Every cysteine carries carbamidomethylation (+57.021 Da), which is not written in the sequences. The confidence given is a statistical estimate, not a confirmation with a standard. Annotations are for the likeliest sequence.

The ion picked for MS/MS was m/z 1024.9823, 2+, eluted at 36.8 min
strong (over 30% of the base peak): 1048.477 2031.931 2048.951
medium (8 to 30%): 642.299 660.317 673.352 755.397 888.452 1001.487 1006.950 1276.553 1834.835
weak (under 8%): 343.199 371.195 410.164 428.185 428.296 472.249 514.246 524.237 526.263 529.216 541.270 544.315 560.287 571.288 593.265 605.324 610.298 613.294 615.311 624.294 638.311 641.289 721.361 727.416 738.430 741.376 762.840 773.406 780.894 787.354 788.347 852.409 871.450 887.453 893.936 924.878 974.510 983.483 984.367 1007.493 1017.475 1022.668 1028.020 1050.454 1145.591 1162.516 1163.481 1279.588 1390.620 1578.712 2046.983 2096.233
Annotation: y4+ at 526.263 | y5+ +D at 641.289 | y6+ +F at 788.347 | y8+ +PY at 1048.477 | y9+ +N at 1162.516 | y10+ +N at 1276.553 | y15+ at 1834.835 | b3+ +TIQ at 343.199 | b4+ +E at 472.249 | b6+ +ST at 660.317 | b7+ +I at 773.406 | b8+ +N at 887.453 | b9+ +N at 1001.487 | b5-H2O+ at 541.270 | b6-H2O+ at 642.299 | b7-H2O+ at 755.397 | b9-H2O+ at 983.483 | prec+ at 2048.951 | int. IQE at 371.195
Best candidate: TIQESTINNPYFDYTSR, 99%
Modifications: none
Elemental formula: C90H133N23O32
Calculated mass: 2047.9487 Da
Mass error: +0.7 ppm
Explained intensity: 60%
Backbone bonds with an ion: 10 of 16
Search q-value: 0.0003
Protein: DUF3857 domain-containing protein (SAMN05444388_101365, A0A1M5GDM5)
Location: 591-607
Species: Flavobacterium johnsoniae
Neutral mass: 2047.950 Da
Peptide ends: one end was not made by the enzyme
Residues the ladder does not order: T1-I2, S5-T6, P10-Y11, Y14-R17

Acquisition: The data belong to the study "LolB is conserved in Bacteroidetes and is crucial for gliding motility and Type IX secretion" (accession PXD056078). Sample from Flavobacterium johnsoniae. Peptides were produced with trypsin as the protease. The instrument used was timsTOF Pro.